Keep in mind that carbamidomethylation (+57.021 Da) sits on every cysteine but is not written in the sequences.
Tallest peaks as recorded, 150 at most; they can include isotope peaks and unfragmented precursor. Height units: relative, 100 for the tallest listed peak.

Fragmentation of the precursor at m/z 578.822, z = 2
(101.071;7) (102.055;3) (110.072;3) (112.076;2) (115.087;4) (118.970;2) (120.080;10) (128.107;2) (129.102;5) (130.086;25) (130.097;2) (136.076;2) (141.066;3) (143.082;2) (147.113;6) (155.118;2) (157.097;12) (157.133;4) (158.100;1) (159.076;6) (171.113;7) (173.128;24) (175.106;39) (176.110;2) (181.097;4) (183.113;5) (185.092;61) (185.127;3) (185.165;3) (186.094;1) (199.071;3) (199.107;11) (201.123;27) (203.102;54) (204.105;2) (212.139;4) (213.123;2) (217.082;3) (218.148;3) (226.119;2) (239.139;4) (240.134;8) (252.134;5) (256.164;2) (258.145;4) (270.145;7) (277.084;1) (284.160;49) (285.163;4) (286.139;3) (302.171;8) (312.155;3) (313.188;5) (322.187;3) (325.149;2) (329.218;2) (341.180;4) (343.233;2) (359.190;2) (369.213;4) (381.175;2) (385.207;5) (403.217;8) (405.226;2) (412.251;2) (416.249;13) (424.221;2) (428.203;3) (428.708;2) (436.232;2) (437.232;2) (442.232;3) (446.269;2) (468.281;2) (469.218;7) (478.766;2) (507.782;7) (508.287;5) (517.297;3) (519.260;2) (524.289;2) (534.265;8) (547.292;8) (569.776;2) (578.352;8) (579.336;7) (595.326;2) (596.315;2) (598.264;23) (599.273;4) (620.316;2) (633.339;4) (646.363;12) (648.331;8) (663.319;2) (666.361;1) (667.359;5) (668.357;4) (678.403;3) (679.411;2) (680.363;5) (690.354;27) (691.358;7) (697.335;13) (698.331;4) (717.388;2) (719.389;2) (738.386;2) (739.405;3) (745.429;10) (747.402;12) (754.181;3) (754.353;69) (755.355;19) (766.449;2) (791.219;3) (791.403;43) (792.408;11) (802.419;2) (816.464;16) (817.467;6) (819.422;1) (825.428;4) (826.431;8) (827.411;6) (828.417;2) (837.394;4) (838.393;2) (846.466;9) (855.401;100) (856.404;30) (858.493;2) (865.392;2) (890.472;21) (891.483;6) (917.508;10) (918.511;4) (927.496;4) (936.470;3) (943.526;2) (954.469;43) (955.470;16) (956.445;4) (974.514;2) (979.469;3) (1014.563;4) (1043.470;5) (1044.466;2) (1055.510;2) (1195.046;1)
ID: AAPTAVVMPATK, probability 0.90
Explained intensity: 13%
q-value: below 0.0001
Observed mass: 1155.629 Da
Residues the ladder does not order: P9-T11
Fragment matches:
- a2, 115.087
- y1-H2O, 129.102
- y1-NH3, 130.086
- b2, 143.082
- y1, 147.113
- a3, 212.139
- b3, 240.134
- y3-NH3, 302.171
- a4, 313.188
- b4, 341.180
- y4, 416.249
- y10 2+, 507.782
- y10 2+ iso1, 508.287
- y5, 547.292
- y6, 646.363
- y7, 745.429
- y8, 816.464
- y8 iso1, 817.467
- y9, 917.508
- y9 iso1, 918.511
- y10, 1014.563

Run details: Proteolysis was carried out with trypsin. Instrument used: Orbitrap Exploris 480. Fragmentation used: HCD.